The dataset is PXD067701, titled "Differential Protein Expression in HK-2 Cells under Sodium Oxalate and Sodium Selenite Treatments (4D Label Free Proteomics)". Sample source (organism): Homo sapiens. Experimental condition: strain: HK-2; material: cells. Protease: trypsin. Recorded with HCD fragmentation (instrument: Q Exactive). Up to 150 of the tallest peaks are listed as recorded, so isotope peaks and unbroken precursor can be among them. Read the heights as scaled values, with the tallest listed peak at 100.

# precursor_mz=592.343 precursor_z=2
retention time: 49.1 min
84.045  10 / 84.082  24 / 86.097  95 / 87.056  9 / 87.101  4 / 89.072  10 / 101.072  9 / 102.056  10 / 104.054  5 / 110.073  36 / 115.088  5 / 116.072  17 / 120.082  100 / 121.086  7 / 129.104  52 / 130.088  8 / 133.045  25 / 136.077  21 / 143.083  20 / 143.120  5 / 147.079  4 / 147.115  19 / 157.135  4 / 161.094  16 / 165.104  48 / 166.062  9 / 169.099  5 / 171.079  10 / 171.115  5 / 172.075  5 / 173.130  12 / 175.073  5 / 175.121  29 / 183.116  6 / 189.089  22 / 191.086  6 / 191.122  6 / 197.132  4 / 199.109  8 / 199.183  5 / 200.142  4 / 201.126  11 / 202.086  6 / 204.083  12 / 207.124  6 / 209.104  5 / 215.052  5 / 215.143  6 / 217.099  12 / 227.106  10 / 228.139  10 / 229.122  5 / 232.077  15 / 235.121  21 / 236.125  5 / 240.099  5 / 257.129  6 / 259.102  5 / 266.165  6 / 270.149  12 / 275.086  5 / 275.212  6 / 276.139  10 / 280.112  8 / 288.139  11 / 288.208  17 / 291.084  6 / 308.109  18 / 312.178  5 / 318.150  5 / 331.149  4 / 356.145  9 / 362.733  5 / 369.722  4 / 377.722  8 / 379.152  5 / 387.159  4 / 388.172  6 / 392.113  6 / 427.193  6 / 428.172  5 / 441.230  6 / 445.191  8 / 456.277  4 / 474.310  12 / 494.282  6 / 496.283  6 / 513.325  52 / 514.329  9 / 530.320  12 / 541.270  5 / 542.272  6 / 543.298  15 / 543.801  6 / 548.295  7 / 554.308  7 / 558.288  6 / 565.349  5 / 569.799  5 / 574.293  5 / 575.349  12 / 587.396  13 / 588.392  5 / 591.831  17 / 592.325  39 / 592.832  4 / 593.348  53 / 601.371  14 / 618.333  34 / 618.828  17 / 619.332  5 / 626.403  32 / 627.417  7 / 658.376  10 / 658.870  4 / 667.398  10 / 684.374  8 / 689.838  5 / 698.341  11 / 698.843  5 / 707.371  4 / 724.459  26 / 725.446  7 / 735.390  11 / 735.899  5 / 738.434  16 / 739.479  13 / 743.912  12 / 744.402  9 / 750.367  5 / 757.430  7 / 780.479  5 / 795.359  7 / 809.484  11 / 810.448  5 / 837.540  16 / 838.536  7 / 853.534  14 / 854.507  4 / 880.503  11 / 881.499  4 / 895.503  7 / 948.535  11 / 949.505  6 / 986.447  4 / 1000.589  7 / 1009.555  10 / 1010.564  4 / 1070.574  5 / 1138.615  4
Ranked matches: {"LGC[Carbamidomethyl]NIIPLQR": 0.75, "another sequence or form": 0.25}
Precursor neutral mass: 1182.671 Da
Explained peaks:
- 175.12: y1
- 513.33: y4
- 626.40: y5
- 739.48: y6
- 853.53: y7
- 1070.57: y9
- 171.12: b2
- 331.15: b3
- 445.19: b4
- 1009.56: b9
- 496.28: y4-NH3
- 143.12: a2
- 84.05: imm. Q-NH3
- 86.10: imm. L/I
- 87.06: imm. N
- 101.07: imm. Q
- 133.05: imm. C(cam)
- 87.10: imm. L/I 13C
- 514.33: y4 13C
- 1010.56: b9 13C